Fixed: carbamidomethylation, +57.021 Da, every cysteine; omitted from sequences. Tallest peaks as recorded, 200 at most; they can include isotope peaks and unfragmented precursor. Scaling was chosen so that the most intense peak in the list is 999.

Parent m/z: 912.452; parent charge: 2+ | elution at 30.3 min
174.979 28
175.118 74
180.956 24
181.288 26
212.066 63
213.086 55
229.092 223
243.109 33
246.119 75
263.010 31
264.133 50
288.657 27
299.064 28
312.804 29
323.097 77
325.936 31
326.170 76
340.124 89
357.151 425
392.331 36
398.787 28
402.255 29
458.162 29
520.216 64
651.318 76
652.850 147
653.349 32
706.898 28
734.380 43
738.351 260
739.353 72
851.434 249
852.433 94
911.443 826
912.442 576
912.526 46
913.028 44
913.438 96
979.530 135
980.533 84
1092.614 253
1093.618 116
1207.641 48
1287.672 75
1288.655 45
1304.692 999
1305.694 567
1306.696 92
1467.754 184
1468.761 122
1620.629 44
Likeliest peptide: NNQYPDLKISGQYQR (prob. 99%)
PTMs: none | Theoretical neutral mass: 1822.8962 Da | Cleavages seen: 10 of 14 | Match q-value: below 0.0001 | Protein's organism: Flavobacterium johnsoniae | Neutral mass: 1822.889 Da | Residues the ladder does not order: G11-Q14
Peak assignments:
* 175.118 = y1
* 651.318 = y5
* 738.351 = y6
* 851.434 = y7
* 979.530 = y8
* 1092.614 = y9
* 1207.641 = y10
* 1304.692 = y11
* 652.850 = y11²⁺
* 1467.754 = y12
* 734.380 = y12²⁺
* 229.092 = b2
* 357.151 = b3
* 520.216 = b4
* 1287.672 = y11-NH3
* 212.066 = b2-NH3
* 340.124 = b3-NH3
* 213.086 = PD internal
* 243.109 = NQ internal
* 326.170 = PDL internal
* 653.349 = y11²⁺ M+1
* 739.353 = y6 M+1
* 852.433 = y7 M+1
* 980.533 = y8 M+1
* 1093.618 = y9 M+1
* 1305.694 = y11 M+1
* 1306.696 = y11 M+2
* 1468.761 = y12 M+1

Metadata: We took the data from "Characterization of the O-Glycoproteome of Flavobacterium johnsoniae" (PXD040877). Source organism: Flavobacterium johnsoniae UW101. Conditions of this sample: strain: UW101; extract: SDS-PAGE gel bands, trypsin digest. Digestion enzyme: trypsin. Source instrument: Orbitrap Fusion Lumos.